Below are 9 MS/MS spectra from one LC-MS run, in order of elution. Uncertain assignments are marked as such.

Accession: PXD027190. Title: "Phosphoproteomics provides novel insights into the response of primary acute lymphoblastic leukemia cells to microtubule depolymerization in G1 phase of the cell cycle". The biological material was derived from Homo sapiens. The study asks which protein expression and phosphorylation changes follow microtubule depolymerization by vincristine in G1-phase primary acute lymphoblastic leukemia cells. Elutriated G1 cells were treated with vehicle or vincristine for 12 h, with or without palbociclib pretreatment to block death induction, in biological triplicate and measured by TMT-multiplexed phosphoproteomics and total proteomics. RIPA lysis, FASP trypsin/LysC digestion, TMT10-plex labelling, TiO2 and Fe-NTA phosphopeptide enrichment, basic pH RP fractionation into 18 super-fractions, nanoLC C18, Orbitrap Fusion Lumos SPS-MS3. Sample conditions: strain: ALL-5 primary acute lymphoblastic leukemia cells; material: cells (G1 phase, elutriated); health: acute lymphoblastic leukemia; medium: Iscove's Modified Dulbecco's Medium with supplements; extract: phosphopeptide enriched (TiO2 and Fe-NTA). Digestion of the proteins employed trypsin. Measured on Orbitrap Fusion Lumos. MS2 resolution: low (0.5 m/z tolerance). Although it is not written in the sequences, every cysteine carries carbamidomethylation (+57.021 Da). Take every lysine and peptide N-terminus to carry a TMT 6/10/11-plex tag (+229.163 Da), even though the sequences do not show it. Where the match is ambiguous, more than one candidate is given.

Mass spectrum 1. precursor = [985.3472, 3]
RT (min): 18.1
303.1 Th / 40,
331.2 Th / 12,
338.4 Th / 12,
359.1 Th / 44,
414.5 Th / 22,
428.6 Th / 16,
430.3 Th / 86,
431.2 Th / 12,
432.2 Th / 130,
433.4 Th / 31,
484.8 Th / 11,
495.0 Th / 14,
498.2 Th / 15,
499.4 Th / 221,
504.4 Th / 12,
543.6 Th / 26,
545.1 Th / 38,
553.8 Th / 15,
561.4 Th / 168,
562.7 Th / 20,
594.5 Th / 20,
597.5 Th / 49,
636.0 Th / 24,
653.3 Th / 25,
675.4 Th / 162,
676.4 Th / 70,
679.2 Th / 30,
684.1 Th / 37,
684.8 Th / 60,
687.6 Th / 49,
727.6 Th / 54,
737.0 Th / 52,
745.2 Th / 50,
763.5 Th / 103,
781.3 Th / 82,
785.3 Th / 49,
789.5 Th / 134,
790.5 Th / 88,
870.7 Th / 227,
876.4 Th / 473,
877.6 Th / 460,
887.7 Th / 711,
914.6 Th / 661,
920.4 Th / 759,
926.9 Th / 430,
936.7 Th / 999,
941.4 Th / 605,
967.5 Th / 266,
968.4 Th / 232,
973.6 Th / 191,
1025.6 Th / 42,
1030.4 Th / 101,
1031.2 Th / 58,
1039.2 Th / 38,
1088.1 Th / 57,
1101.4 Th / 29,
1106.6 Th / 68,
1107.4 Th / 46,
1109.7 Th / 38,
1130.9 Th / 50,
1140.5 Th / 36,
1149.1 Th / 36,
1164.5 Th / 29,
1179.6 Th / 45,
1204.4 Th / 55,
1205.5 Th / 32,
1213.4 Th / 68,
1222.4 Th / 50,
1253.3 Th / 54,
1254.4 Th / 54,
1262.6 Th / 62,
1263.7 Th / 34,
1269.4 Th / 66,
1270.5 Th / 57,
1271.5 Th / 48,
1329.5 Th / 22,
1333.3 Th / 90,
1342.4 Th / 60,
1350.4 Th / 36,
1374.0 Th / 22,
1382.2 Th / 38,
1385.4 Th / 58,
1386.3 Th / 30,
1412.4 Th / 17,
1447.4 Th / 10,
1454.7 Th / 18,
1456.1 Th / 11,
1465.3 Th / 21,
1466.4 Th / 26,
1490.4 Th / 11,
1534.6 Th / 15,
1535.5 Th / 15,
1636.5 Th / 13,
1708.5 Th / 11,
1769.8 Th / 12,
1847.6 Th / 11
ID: none found
Neutral mass: 2953.020 Da

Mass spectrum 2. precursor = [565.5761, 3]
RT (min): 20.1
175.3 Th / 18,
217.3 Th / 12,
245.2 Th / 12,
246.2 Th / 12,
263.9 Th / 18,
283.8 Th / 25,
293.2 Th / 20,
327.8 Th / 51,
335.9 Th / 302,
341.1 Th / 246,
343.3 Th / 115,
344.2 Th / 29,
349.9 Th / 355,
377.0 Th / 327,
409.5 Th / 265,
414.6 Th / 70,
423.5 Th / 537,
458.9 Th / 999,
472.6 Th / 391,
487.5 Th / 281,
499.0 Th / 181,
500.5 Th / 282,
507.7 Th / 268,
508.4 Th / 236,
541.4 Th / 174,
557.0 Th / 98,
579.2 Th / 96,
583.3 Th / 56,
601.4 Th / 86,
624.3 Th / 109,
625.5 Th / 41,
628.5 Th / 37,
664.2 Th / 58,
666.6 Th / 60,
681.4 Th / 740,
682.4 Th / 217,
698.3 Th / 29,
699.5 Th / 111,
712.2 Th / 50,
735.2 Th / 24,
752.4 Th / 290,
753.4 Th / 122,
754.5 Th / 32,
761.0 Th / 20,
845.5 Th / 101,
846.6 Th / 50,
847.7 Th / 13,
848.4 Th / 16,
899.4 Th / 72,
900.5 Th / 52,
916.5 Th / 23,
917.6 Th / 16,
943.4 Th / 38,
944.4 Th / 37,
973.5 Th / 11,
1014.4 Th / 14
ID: TGSGS[+79.9663]PFAGNS[+79.9663]PAR [weak] or TGS[+79.9663]GSPFAGNS[+79.9663]PAR [very weak] or T[+79.9663]GSGSPFAGNS[+79.9663]PAR [very weak]
The peaks do not settle the modification site.
Neutral mass: 1693.706 Da
Marked peaks under the best match: y(2) +AR 246.2; y(3) +P 343.3; y(5) +NS[+79.9663] 624.3; y(6) +G 681.4; y(7) +A 752.4; y(7)²⁺ 377.0; y(8) +F 899.4; b(5) 699.5; b(7) +PF 943.4; b(7)²⁺ 472.6; b(8)²⁺ +A 507.7; y(6)-H3PO4 583.3; y(6)-NH3 664.2; y(7)-H3PO4²⁺ 327.8; b(5)-H3PO4 601.4; b(6)-H3PO4 698.3; b(7)-H3PO4 845.5; b(7)-H3PO4²⁺ 423.5; b(8)-H3PO4 916.5; b(8)-H3PO4²⁺ 458.9; b(9)-H3PO4 973.5; b(9)-H3PO4²⁺ 487.5; b(13)-H3PO4²⁺ 712.2; y(9)²⁺ or b(8)-H2O²⁺ 499.0; y(6) iso1 682.4; y(7) iso1 753.4; b(7)-H3PO4 iso1 846.6; y(8) iso1 900.5; b(8)-H3PO4 iso1 917.6

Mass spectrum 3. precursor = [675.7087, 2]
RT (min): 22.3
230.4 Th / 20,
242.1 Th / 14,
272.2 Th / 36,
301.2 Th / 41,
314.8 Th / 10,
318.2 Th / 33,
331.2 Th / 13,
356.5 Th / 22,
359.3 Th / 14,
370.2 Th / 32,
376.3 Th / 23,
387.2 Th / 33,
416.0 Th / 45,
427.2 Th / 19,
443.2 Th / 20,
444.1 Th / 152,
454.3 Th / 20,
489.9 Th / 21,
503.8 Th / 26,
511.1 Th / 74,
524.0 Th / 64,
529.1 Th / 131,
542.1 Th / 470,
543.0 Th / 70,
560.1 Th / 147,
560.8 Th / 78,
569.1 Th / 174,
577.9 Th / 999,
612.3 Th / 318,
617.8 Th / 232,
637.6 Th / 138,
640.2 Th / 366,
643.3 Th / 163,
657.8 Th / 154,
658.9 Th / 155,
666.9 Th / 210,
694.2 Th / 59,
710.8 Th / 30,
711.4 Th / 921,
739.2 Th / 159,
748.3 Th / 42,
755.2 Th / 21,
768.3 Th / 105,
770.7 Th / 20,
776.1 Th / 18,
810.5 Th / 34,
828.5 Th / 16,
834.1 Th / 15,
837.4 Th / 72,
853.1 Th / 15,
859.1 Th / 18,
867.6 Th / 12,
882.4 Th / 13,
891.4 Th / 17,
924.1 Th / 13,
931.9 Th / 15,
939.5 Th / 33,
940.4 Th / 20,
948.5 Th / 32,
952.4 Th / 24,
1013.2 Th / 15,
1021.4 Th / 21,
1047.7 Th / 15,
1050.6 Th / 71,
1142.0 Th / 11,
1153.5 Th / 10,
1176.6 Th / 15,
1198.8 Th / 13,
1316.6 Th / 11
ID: unassigned
Neutral mass: 1349.403 Da

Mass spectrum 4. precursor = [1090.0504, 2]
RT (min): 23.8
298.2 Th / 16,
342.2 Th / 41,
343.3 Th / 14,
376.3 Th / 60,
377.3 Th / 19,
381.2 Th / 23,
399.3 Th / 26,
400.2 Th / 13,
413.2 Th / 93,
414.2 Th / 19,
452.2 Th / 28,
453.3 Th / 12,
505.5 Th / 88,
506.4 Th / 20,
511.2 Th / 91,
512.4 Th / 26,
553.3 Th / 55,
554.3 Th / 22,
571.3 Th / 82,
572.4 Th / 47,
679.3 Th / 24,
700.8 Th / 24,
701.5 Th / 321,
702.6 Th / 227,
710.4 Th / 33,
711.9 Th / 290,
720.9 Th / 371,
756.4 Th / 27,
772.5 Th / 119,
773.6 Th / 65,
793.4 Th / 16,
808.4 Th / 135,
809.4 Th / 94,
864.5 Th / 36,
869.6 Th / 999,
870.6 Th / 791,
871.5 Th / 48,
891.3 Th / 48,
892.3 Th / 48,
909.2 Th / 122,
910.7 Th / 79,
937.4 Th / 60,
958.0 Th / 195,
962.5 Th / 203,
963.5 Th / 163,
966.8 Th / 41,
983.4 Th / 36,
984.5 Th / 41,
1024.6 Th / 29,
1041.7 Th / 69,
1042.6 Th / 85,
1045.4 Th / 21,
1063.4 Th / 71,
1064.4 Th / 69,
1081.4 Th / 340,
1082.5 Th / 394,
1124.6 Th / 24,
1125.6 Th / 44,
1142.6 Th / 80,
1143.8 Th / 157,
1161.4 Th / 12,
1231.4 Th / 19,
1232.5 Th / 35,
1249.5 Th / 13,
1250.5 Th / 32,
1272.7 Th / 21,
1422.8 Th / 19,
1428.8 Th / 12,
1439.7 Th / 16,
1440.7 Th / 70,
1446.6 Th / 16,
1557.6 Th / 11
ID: unidentified
Neutral mass: 2178.086 Da

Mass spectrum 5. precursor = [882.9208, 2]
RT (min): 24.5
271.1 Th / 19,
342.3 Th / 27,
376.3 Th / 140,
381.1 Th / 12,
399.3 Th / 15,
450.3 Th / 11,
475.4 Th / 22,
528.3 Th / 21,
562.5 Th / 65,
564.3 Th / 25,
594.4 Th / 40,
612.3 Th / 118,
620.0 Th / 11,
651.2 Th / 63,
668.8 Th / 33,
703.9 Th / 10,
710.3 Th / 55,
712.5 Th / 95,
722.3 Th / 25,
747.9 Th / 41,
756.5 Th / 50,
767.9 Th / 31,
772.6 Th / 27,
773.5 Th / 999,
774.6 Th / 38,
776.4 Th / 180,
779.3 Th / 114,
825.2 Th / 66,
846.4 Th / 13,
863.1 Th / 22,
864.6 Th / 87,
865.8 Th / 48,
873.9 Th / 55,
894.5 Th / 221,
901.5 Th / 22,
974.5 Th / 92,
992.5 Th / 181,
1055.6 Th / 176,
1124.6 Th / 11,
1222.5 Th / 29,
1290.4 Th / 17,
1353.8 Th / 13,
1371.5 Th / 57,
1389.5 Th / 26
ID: no confident match
Neutral mass: 1763.827 Da

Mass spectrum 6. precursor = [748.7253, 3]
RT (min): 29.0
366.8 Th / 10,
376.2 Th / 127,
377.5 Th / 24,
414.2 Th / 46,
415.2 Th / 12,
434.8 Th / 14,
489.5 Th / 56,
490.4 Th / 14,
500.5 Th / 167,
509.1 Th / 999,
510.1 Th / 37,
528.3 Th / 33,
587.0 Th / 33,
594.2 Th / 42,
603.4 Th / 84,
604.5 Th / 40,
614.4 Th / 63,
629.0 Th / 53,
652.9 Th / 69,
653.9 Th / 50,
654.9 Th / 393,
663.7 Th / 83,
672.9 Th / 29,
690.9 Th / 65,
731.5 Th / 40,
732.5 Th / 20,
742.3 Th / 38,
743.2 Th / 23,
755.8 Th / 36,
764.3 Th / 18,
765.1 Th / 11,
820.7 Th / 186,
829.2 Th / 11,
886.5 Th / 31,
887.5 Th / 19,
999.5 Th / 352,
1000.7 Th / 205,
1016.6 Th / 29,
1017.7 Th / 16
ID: unknown
Neutral mass: 2243.154 Da

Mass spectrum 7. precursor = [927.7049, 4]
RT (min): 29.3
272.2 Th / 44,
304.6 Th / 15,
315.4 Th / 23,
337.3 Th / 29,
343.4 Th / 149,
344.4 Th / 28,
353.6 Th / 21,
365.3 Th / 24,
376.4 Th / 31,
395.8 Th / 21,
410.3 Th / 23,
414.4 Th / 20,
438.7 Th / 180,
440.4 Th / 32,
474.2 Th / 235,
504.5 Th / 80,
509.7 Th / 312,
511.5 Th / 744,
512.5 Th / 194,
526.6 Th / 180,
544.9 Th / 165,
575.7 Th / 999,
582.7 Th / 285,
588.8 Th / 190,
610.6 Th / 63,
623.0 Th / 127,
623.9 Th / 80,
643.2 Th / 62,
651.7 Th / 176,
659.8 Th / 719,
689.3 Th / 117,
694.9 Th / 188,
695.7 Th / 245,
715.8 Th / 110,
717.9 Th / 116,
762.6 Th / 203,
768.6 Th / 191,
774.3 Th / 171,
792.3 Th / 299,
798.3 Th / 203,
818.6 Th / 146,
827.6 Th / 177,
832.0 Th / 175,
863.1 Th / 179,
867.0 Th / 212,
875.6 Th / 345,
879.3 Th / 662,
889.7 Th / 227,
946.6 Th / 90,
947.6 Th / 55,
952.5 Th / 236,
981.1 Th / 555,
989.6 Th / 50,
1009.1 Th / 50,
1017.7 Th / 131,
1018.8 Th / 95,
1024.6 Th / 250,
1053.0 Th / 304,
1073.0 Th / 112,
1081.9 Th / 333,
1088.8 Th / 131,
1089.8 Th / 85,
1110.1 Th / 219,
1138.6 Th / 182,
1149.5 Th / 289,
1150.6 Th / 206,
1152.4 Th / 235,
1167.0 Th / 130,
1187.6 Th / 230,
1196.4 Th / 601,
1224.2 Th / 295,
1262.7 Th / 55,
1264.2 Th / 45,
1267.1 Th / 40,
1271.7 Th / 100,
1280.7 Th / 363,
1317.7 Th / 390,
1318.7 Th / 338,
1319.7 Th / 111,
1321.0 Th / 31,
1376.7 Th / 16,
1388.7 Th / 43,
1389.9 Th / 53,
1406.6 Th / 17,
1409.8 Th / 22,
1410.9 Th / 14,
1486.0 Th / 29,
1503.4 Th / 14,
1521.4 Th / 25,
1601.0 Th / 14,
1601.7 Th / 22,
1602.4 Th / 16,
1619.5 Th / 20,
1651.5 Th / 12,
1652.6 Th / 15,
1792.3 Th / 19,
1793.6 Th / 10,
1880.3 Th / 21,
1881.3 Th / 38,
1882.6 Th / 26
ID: no confident match
Neutral mass: 3706.790 Da

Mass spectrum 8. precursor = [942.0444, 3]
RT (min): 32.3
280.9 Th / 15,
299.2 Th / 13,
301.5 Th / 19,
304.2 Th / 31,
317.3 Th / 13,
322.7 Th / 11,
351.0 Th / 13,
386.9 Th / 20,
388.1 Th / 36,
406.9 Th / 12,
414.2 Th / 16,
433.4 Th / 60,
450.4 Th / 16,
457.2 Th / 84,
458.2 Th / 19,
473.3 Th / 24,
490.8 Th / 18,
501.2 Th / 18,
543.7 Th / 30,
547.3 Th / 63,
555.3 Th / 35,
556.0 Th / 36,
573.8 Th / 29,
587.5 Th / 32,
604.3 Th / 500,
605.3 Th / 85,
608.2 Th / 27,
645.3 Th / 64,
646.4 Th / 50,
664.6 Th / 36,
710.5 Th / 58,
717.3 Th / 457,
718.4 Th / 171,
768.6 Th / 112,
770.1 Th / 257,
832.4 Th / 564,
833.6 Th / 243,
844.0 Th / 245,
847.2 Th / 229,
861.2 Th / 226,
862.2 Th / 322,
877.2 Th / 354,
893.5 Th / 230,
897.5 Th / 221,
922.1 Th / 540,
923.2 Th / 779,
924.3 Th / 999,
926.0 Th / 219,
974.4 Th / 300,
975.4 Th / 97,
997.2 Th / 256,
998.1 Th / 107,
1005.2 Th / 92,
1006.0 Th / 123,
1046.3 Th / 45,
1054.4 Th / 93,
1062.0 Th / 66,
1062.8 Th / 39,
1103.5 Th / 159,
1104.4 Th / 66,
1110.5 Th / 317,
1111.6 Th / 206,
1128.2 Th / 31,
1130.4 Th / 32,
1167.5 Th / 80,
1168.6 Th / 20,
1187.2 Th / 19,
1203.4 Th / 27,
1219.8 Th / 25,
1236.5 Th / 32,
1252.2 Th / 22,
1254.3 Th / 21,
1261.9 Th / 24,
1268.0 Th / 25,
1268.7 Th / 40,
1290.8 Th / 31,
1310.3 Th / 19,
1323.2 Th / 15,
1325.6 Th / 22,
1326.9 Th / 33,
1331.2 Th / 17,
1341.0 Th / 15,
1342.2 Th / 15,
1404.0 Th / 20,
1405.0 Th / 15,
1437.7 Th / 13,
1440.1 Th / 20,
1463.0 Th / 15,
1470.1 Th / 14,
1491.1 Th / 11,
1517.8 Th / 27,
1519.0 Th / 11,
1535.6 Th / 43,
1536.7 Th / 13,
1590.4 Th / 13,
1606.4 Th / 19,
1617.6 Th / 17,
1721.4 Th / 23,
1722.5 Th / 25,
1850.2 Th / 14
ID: SAS[+79.9663]PDDDLGS[+79.9663]SNWEAADLGNEER [moderate] or SAS[+79.9663]PDDDLGSS[+79.9663]NWEAADLGNEER [very weak]
The peaks do not settle the modification site.
Neutral mass: 2823.111 Da
Marked peaks under the best match: y(2) +ER 304.2; y(4) +NE 547.3; y(5) +G 604.3; y(6) +L 717.3; y(7) +D 832.4; y(9) +AA 974.4; y(10) +E 1103.5; y(11)²⁺ +W 645.3; b(2) +SA 388.1; b(3) +S[+79.9663] 555.3; b(8) 1110.5; b(9) +G 1167.5; b(12) +S[+79.9663]SN 1535.6; b(12)²⁺ 768.6; b(13)²⁺ +W 861.2; b(14)²⁺ +E 926.0; b(17)²⁺ +AAD 1054.4; b(22)²⁺ 1325.6; y(17)-H3PO4²⁺ 923.2; b(3)-H3PO4 457.2; b(10)-H3PO4 1236.5; b(14)-H3PO4²⁺ 877.2; b(17)-H3PO4²⁺ 1005.2; b(18)-H3PO4²⁺ 1062.0; b(19)-H2O²⁺ 1130.4; b(21)-H2O²⁺ 1252.2; b(16)²⁺ or b(7) 997.2; b(3)-H3PO4 iso1 458.2; y(5) iso1 605.3; y(6) iso1 718.4; y(7) iso1 833.6; y(9) iso1 975.4; y(10) iso1 1104.4; b(8) iso1 1111.6; b(9) iso1 1168.6; b(12) iso1 1536.7

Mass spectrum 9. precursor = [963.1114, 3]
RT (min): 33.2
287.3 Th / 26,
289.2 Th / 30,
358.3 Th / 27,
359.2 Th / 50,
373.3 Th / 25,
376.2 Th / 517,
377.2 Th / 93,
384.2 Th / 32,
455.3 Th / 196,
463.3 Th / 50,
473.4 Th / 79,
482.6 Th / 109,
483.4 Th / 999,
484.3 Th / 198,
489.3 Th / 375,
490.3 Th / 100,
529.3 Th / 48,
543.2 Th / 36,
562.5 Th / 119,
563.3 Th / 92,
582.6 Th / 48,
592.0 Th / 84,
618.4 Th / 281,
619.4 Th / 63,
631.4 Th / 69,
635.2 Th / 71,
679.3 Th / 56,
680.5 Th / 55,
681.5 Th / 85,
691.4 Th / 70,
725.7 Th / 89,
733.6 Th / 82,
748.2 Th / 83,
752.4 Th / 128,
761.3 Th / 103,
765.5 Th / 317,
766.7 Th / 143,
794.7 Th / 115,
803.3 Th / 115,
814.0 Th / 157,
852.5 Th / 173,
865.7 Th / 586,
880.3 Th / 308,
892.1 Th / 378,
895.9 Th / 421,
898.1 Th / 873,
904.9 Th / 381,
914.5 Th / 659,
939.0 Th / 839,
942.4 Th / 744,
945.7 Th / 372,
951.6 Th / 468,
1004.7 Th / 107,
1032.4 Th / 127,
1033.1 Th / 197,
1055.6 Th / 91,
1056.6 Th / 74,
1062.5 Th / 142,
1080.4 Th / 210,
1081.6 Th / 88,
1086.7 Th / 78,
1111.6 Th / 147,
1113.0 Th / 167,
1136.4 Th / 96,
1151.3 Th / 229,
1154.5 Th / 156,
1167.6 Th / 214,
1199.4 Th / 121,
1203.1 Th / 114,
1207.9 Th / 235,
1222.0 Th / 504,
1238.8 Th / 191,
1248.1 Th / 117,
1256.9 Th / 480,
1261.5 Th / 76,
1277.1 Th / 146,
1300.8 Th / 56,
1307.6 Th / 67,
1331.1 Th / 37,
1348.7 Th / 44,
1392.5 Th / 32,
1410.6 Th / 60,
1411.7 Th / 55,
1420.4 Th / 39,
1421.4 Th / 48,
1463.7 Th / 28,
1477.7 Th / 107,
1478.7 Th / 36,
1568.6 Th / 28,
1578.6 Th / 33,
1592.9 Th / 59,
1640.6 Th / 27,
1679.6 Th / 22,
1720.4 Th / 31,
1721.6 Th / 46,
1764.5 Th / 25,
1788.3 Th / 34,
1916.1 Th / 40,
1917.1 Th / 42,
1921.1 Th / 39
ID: GPVPGDLS[+79.9663]QTSEDQSLSDFEISNR [strong]
Calculated monoisotopic mass: 2886.3123 Da
Neutral mass: 2886.312 Da
Marked peaks: y(2) +NR 289.2; y(3) +S 376.2; y(4) +I 489.3; y(5) +E 618.4; y(6) +F 765.5; y(7) +D 880.3; y(9) +LS 1080.4; y(10) +S 1167.6; y(12) +DQ 1410.6; y(14)²⁺ +SE 814.0; y(20)²⁺ 1154.5; y(21)²⁺ +P 1203.1; b(1) +G 287.3; b(2) +P 384.2; b(3) +V 483.4; b(6) +PGD 752.4; b(7) +L 865.7; b(10) +S[+79.9663]QT 1261.5; b(11) +S 1348.7; b(12) +E 1477.7; b(13) +D 1592.9; b(15)²⁺ +QS 904.9; b(17)²⁺ +LS 1004.7; b(21)²⁺ 1256.9; y(3)-H2O 358.3; y(3)-NH3 359.2; b(4)-H2O 562.5; b(13)-H3PO4²⁺ 748.2; b(19)-H3PO4²⁺ 1086.7; b(20)-H3PO4²⁺ 1151.3; b(21)-H3PO4²⁺ 1207.9; a(3) 455.3; y(3) iso1 377.2; b(3) iso1 484.3; y(4) iso1 490.3; y(9) iso1 1081.6; y(12) iso1 1411.7; b(12) iso1 1478.7